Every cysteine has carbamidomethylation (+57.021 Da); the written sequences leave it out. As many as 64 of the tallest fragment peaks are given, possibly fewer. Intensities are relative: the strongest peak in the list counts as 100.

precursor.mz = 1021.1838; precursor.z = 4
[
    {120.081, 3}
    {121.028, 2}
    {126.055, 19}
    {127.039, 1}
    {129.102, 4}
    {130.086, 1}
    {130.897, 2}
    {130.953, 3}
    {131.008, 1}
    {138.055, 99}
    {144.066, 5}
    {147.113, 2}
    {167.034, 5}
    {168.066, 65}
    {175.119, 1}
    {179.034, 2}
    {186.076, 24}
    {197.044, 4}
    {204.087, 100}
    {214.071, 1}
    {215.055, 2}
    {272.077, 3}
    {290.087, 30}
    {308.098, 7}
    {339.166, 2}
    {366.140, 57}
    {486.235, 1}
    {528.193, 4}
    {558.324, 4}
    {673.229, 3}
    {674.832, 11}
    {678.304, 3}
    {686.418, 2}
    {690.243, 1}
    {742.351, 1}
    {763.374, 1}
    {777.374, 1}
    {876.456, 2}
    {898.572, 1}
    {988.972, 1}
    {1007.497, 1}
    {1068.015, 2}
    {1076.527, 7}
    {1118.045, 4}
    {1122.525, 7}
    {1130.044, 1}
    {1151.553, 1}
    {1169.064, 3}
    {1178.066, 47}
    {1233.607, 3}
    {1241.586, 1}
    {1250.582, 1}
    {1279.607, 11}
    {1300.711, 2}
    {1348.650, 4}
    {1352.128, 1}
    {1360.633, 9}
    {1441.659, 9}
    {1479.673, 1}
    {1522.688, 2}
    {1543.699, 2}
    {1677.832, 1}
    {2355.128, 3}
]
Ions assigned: 175.119 -> y1 | 763.374 -> b8 | 876.456 -> b9 | 1007.497 -> b10 | 1122.525 -> b11 | 1250.582 -> b13 | 1677.832 -> b17 | 138.055 -> ox HexNAc fragment | 144.066 -> ox HexNAc fragment | 168.066 -> ox HexNAc-2H2O | 186.076 -> ox HexNAc-H2O | 204.087 -> ox HexNAc | 290.087 -> ox NeuGc-H2O | 308.098 -> ox NeuGc | 366.140 -> ox HexHexNAc | 528.193 -> ox Hex2HexNAc | 1076.527 -> Y0^2 | 1178.066 -> Y1^2 | 1279.607 -> Y2^2 | 1360.633 -> Y3^2 | 1441.659 -> Y4^2 | 1522.688 -> Y5^2 | 2355.128 -> Y1
First choice: YKGTAGNALMDGASQLVGEN(HexNAc4Hex5NeuGc1)R (confidence 90%)
Mass error: -0.9 ppm | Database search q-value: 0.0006 | Source protein: Fibrinogen beta chain (Fgb, Q8K0E8) | Residues: 365-385 | Residues whose order the peaks leave open: Y1-A8, G12-A13, S14-V17, G18-N20

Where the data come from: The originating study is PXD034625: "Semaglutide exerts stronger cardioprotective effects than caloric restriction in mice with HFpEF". Origin (species): Mus musculus. Sample conditions: material: blood plasma. Protease for the digest: trypsin. Ion dissociation was performed by HCD.